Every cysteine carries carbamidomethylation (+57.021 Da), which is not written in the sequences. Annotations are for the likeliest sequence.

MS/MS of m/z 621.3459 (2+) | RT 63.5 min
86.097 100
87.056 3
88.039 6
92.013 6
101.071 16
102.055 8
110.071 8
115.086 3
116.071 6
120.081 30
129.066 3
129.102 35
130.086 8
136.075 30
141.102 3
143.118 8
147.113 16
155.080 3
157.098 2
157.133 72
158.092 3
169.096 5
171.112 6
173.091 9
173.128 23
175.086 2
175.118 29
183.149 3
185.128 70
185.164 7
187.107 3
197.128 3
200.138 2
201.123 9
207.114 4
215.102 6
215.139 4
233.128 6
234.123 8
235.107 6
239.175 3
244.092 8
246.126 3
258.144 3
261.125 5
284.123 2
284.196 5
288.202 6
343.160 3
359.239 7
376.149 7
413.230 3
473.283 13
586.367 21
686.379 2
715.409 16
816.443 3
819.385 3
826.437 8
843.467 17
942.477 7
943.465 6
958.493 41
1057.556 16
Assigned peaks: 175.118 = y1, 288.202 = y2, 359.239 = y3, 473.283 = y4, 586.367 = y5, 715.409 = y6, 843.467 = y7, 958.493 = y8, 1057.556 = y9, 185.128 = b2, 284.196 = b3, 158.092 = y1-NH3, 826.437 = y7-NH3, 413.230 = y7-H2O++, 157.133 = a2, 187.107 = int VD-CO, 215.102 = int VD, 244.092 = int DQ, 343.160 = int VDQ, 86.097 = L/I immonium, 87.056 = N immonium, 88.039 = D immonium, 101.071 = Q immonium, 102.055 = E immonium
Hits:
1. ALVDQEINALR 99%
Modified residues: none | Matched intensity: 61% | Bond coverage: 9 of 10 | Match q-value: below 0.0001 | Measured neutral mass: 1240.677 Da

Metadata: Digested with trypsin. Analysis was carried out on Q Exactive.